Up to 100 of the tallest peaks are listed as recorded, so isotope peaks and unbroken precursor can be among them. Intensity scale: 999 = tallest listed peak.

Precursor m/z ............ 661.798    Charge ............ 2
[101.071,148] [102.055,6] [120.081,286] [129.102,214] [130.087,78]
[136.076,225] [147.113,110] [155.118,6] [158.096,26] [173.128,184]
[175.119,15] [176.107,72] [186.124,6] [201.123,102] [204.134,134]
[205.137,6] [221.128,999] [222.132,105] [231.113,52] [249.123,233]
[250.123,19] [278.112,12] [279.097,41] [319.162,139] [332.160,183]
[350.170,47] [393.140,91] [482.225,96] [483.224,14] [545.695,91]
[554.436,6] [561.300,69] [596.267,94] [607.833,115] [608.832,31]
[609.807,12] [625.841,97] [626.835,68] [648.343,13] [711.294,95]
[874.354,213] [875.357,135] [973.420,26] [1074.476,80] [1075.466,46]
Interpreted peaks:
ion	m/z
Imm-F	120.081
y1-H2O	129.102
y1-NH3	130.087
Imm-Y	136.076
y1	147.113
int(TV-CO)	173.128
y2-H2O	186.124
int(TV)	201.123
y2	204.134
y2 isotope	205.137
a2	221.128
a2 isotope	222.132
b2-H2O	231.113
b2	249.123
int(NY)	278.112
int(YD)	279.097
y3	319.162
b3-H2O	332.160
b3	350.170
int(YDN)	393.140
y4	482.225
y4 isotope	483.224
y5	596.267
y6	711.294
y7	874.354
y7 isotope	875.357
y8	973.420
y9	1074.476
Leading candidate: TFTVYDNYDGK
Match confidence: almost certain
Mods: none
Calculated monoisotopic mass: 1321.5826 Da
Cleavages seen: 9 of 10
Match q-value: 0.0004
Precursor neutral mass: 1321.581 Da
Residues the ladder does not order: T1-F2

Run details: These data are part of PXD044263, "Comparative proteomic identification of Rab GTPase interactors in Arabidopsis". Species of origin: Arabidopsis thaliana. The digesting enzyme was trypsin. For these measurements the instrument was Q Exactive.